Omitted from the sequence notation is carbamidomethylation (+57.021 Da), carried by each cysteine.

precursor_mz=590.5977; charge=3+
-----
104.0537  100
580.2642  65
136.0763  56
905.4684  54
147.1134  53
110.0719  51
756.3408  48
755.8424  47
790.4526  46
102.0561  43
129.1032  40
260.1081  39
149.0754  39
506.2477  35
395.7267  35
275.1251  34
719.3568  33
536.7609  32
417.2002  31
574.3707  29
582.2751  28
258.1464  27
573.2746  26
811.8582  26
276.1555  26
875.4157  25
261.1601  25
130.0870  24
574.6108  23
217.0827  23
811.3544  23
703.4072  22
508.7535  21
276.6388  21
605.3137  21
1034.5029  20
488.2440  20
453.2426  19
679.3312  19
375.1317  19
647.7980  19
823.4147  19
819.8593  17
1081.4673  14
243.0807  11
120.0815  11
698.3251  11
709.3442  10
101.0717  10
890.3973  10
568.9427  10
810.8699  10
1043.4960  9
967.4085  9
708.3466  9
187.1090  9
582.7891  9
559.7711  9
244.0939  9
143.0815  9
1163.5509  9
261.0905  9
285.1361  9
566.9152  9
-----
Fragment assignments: 101.07 imm(Q), 102.06 imm(E), 104.05 imm(M), 129.10 y1-H2O, 130.09 y1-NH3, 147.11 y1, 217.08 int(DT), 243.08 b2-NH3, 244.09 int(QD), 260.11 b2, 261.09 int(ME), 375.13 b3, 395.73 y7(2+), 453.24 y8(2+), 508.75 y9-H2O(2+), 573.27 y10-H2O(2+), 574.37 y5, 582.28 y10(2+), 647.80 y11(2+), 698.33 y12(2+), 703.41 y6, 755.84 y13(2+), 756.34 y13(2+) isotope, 790.45 y7, 810.87 y14-H2O(2+), 811.35 y14-NH3(2+), 811.86 y14-NH3(2+) isotope, 819.86 y14(2+), 905.47 y8, 1034.50 y9, 1163.55 y10
Candidate: MQDTMEEN(deam)SESALRK
ID confidence: 99%
Formula: C69H116N20O30S2
Calculated monoisotopic mass: 1768.7608 Da
Share of listed intensity explained: 55%
Backbone bonds with an ion: 11 of 14
Residues whose order the peaks leave open: S11-R14

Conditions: Organism: Homo sapiens. Proteins were subjected to digestion with trypsin. The peptide ions were fragmented by HCD.